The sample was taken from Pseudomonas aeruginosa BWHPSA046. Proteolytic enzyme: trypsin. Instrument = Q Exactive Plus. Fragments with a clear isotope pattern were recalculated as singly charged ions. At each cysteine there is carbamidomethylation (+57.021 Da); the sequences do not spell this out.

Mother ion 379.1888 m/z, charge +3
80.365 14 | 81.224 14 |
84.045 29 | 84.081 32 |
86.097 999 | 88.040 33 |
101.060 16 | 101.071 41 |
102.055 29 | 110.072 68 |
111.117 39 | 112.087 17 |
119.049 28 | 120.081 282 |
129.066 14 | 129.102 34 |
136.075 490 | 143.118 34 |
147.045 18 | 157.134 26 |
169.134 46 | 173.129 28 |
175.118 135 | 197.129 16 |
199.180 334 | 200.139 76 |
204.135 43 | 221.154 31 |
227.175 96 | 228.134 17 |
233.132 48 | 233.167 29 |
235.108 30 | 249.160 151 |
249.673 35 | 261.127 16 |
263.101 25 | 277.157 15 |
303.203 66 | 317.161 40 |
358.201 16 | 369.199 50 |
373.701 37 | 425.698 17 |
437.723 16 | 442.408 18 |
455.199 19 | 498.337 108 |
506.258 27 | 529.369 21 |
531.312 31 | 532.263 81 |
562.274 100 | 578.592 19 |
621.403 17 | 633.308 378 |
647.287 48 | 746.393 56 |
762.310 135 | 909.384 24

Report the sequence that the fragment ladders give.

The precursor, m/z 379.1888 with charge state 3+, has neutral mass 1134.545 Da.

y ions read from the C-terminal end; the starting point is water plus a proton (19.018):
y1 175.118: +156.100 = R
y3 369.199: +194.081 = maybe G + H; order not shown
y4 532.263: +163.064 = Y
y5 647.287: +115.024 = D
y6 762.310: +115.023 = D
y7 909.384: +147.074 = F
From the end of the y ladder to the whole peptide (MH+): 226.17 = maybe L/I + L/I

The steps fix [gap 226.17]FDDY[gap 194.081]R, where a mass stands for residues that they leave open.

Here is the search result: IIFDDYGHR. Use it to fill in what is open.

Gap 226.17 -> II (226.168)
Gap 194.081 -> GH (194.080)
The whole peptide comes to 1134.546 Da, against 1134.545 measured.

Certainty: very high
Fragment ions:
86.097 → imm. L/I
136.075 → imm. Y
199.180 → a2
120.081 → imm. F
175.118 → y1
762.310 → y6
227.175 → b2
532.263 → y4
110.072 → imm. H
369.199 → y3
647.287 → y5
88.040 → imm. D
235.108 → int(FD-CO)
263.101 → int(FD)
909.384 → y7
455.199 → y7++
112.087 → imm. R-NH3